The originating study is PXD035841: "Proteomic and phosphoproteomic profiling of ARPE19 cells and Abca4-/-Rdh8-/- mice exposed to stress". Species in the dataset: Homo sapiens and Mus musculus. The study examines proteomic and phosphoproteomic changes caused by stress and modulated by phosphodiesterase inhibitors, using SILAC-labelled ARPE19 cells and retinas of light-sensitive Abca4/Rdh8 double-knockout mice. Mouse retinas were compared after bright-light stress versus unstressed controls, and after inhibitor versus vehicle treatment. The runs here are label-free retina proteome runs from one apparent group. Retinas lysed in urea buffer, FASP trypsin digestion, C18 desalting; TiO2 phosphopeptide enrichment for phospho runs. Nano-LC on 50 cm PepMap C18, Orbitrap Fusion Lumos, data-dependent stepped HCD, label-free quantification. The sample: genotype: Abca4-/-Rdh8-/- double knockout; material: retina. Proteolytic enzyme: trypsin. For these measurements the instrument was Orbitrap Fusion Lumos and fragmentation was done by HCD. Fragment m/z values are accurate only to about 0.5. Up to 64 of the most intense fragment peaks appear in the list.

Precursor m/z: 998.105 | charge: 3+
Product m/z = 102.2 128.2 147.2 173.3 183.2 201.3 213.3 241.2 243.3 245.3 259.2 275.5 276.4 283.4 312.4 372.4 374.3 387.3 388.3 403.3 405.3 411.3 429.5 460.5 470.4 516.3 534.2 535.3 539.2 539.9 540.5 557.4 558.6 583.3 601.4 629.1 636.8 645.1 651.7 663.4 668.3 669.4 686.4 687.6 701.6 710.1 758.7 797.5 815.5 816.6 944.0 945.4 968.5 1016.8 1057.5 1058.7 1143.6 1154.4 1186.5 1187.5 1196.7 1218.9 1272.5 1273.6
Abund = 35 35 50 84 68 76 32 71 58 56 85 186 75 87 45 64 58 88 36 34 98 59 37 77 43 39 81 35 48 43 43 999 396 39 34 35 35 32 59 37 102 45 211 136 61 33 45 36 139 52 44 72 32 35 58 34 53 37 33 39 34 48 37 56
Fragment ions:
147.2 y1
275.5 y3
403.3 y4
460.5 y5
557.4 y6
686.4 y7
815.5 y8
1057.5 y10
387.3 b4
601.4 b6
1143.6 b10
701.6 b12^2
668.3 y7-18
797.5 y8-18
183.2 b2-18
312.4 b3-18
470.4 b5-18
583.3 b6-18
173.3 a2
558.6 y6+i
816.6 y8+i
1058.7 y10+i
Assignment: VTEGTIREEQEEC(cam)DEELEEEPGQGAK via the M+1 peak
Probability: 0.75
Also possible: VTEGTIR(cit)EEQEEC(cam)DEELEEEPGQGAK [0.10]
Deamidation and a 13C precursor both add about 1 Da.
Protein: Band 4.1-like protein 2 (Epb41l2, O70318) | Protein positions: 744-769